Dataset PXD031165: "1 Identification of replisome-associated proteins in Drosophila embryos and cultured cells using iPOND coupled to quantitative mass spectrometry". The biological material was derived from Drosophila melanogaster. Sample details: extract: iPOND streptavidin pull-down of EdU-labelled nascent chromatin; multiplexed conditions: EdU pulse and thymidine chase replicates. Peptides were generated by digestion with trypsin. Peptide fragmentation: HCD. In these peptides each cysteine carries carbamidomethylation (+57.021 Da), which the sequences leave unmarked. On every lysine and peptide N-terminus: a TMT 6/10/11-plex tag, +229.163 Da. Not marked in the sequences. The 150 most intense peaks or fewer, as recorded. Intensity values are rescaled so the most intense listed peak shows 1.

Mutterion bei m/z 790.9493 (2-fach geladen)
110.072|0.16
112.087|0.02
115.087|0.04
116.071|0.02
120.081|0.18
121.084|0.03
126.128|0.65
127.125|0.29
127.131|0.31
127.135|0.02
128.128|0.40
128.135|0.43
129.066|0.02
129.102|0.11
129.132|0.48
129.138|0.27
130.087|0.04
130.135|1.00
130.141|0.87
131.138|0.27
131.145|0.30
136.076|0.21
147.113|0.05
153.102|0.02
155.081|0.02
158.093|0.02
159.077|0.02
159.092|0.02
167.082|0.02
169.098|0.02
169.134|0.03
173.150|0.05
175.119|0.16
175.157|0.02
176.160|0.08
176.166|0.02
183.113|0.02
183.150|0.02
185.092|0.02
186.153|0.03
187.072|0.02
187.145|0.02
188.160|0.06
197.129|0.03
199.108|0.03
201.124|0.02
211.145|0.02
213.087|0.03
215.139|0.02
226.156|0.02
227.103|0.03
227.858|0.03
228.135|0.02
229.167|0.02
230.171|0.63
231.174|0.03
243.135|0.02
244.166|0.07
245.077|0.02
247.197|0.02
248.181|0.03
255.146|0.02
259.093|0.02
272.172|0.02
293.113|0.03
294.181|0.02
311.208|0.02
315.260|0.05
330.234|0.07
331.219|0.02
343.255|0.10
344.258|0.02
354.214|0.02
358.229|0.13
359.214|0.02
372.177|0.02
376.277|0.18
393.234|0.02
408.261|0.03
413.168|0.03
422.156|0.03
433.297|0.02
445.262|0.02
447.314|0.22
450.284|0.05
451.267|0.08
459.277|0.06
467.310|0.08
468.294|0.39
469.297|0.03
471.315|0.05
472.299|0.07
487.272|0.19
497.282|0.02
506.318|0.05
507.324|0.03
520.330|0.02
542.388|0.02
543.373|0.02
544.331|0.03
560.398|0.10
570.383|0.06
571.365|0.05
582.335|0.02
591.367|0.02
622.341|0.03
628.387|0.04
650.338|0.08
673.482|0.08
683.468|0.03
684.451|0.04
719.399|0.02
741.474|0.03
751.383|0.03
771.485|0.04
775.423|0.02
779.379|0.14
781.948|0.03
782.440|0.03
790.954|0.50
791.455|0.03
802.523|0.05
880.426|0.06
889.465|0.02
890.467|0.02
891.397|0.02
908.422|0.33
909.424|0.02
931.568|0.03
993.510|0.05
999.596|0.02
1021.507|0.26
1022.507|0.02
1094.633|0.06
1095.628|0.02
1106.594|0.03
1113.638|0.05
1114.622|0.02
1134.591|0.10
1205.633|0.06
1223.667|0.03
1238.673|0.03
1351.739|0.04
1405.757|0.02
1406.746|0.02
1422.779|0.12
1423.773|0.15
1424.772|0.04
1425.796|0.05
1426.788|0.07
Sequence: QEYEQ[Deamidated]LIAK
Estimated confidence: 0.99
PTMs: deamidation on Q5; Chemical formula: C66[13C]8H119N13[15N]2O22; Calculated mass: 1579.8863 Da; Precursor mass error: -1.4 ppm; Explained intensity: 69%; Source protein: Keratin, type I cytoskeletal 9 (KRT9, P35527); Protein's organism: Homo sapiens
Peak labels: 126.128 [tag reporter], 127.125 [tag reporter], 127.131 [tag reporter], 127.135 [tag reporter], 128.128 [tag reporter], 128.135 [tag reporter], 129.132 [tag reporter], 129.138 [tag reporter], 130.135 [tag reporter], 130.141 [tag reporter], 131.138 [tag reporter], 131.145 [tag reporter], 136.076 [immonium Y], 230.171 [whole tag], 231.174 [whole tag 13C], 330.234 [a1], 358.229 [b1], 372.177 [int EQ[Deamidated]L], 376.277 [y1], 422.156 [int EYE], 447.314 [y2], 459.277 [a2], 487.272 [b2], 542.388 [y3-H2O], 543.373 [y3-NH3], 560.398 [y3], 622.341 [a3], 650.338 [b3], 673.482 [y4], 751.383 [a4], 779.379 [b4], 781.948 [prec-H2O++], 782.440 [prec-NH3++], 790.954 [prec++], 791.455 [prec++ 13C], 802.523 [y5], 880.426 [a5], 891.397 [b5-NH3], 908.422 [b5], 909.424 [b5 13C], 931.568 [y6], 993.510 [a6], 1021.507 [b6], 1022.507 [b6 13C], 1094.633 [y7], 1095.628 [y7 13C], 1106.594 [a7], 1134.591 [b7], 1205.633 [b8], 1223.667 [y8]